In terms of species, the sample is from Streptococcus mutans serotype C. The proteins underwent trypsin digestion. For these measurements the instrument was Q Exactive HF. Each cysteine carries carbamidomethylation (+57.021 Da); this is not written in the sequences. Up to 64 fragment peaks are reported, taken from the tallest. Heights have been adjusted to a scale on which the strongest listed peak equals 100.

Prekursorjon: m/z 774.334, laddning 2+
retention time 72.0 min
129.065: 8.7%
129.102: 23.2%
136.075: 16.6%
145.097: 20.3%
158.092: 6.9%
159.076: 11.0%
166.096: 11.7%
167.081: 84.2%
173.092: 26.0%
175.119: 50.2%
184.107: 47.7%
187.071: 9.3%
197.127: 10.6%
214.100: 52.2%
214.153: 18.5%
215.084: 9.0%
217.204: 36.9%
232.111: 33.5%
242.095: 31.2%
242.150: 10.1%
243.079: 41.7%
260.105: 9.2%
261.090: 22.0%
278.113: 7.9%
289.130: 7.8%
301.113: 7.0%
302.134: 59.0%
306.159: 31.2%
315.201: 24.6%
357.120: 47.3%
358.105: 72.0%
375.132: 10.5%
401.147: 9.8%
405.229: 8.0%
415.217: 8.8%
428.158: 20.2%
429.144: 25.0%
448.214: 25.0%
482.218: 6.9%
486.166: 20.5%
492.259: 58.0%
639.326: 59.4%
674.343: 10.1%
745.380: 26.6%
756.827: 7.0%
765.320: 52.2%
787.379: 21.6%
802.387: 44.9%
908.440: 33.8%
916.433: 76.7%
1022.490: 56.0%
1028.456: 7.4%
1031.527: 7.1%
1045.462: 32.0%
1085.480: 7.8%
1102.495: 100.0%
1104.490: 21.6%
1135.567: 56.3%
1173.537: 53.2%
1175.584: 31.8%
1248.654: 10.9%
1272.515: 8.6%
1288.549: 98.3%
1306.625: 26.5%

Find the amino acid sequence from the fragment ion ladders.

In neutral form, the 2+ precursor at m/z 774.334 has a mass of 1546.653 Da.

y fragments, read from the C-terminus, starting with one water and one proton (19.018):
y1 175.119: +156.101 = R
y2 306.159: +131.040 = M
y3 405.229: +99.070 = V
y4 492.259: +87.030 = S
y5 639.326: +147.067 = F
y6 802.387: +163.061 = Y
y7 916.433: +114.046 = N
y8 1045.462: +129.029 = E
y9 1102.495: +57.033 = G
y10 1173.537: +71.042 = A
y11 1288.549: +115.012 = D
Delta mass, final y ion to intact peptide (MH+): 259.11 = a gap that fits C(+57.02) + V, or M + Q (order open)

With a proton (1.007) as the starting point, the b ladder from the N-terminus reads:
b2 260.105: +259.098 = a gap that fits C(+57.02) + V, or M + Q (order open)
b3 375.132: +115.027 = D

Result: (259.098 Da)DAGENYFSVMR, incomplete where a mass is shown.

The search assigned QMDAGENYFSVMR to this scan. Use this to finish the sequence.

QM accounts for the 259.098 gap (calc. 259.099).
Peptide mass: 1546.654 Da (calculated).

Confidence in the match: 0.99
Interpreted peaks: {"175.119": "y1", "306.159": "y2", "405.229": "y3", "492.259": "y4", "639.326": "y5", "802.387": "y6", "916.433": "y7", "1045.462": "y8", "1102.495": "y9", "1173.537": "y10", "1288.549": "y11", "260.105": "b2", "375.132": "b3", "158.092": "y1-NH3", "289.130": "y2-NH3", "1028.456": "y8-NH3", "1085.480": "y9-NH3", "242.095": "b2-H2O", "243.079": "b2-NH3", "357.120": "b3-H2O", "358.105": "b3-NH3", "428.158": "b4-H2O", "429.144": "b4-NH3", "486.166": "b5-NH3", "232.111": "a2", "765.320": "prec-H2O²⁺", "129.065": "int AG", "159.076": "int DA-CO", "187.071": "int DA", "278.113": "int NY", "301.113": "int GEN", "136.075": "Imm-Y"}